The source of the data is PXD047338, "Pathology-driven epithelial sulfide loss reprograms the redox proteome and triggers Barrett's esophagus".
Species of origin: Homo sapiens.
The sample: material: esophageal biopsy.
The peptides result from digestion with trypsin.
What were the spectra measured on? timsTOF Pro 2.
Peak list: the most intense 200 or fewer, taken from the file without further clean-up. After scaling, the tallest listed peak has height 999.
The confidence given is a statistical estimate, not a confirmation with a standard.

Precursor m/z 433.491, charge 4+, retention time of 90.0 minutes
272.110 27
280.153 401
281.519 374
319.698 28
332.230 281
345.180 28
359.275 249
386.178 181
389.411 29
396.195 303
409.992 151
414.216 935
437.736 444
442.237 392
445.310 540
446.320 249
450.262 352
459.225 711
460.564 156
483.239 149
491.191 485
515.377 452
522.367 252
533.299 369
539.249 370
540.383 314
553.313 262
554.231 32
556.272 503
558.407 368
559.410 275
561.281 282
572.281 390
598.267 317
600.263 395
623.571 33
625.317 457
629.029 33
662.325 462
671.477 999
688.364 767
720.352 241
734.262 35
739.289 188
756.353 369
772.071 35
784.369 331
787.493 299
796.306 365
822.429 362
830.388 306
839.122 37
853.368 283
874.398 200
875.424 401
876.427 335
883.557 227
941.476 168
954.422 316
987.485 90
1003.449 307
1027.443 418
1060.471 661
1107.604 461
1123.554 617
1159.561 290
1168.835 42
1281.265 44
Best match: GEYIHFTPDLLLGKK
Estimated confidence: very likely
Modifications: none; Cleavages seen: 5 of 14; Order not fixed by the main ion series: G1-T7, P8-D9, G13-K15
Fragment ions: 671.477 -> y6, 1060.471 -> b9, 445.310 -> y4, 558.407 -> y5, 830.388 -> b7-H2O, 332.230 -> y3, 559.410 -> y5 iso1, 883.557 -> y8